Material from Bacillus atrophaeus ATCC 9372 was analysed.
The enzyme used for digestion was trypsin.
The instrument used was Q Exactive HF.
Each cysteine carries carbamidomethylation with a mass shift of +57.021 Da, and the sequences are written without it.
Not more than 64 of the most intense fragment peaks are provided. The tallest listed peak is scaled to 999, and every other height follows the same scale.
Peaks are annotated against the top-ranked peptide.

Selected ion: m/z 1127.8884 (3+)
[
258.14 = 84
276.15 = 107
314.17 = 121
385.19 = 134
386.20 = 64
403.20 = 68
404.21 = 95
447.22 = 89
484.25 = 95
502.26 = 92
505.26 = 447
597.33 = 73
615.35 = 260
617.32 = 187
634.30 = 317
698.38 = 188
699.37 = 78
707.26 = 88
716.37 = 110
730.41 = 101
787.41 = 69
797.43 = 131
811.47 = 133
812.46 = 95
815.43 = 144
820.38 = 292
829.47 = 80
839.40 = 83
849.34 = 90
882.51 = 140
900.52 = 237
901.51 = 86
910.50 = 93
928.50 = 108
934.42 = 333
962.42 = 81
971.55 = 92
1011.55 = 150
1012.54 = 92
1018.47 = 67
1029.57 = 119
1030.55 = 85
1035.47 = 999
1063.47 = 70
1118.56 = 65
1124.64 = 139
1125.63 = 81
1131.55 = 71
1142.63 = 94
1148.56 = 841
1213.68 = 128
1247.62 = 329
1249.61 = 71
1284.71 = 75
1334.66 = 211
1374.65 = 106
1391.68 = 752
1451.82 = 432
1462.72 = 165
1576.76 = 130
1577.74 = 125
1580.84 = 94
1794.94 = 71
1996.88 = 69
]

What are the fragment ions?
y2 +EK	276.15
y3 +Q	404.21
y4 +T	505.26
y5 +E	634.30
y6 +W	820.38
y7 +N	934.42
y8 +T	1035.47
y9 +I	1148.56
y10 +V	1247.62
y11 +S	1334.66
y12 +G	1391.68
y13 +A	1462.72
y14 +N	1576.76
y18	1996.88
b3 +EAL	314.17
b8	815.43
b12	1213.68
b13 +A	1284.71
y2-18	258.14
y3-18	386.20
y12-17	1374.65
b9-18	910.50
b10-18	1011.55
b11-18	1124.64
PFGT internal	403.20
PFGTV internal	502.26
PFGTVL internal	615.35

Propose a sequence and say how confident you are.
- EALPFGTVLTLAATGSEM(ox)NAGSVITNWETQEK - 99%

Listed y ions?
y2, y3, y4, y5, y6, y7, y8, y9, y10, y11, y12, y13, y14 and y18.

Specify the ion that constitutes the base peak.
The ion at m/z 1035.47 is y8, corresponding to the last 8 residues (TNWETQEK), charge 1+.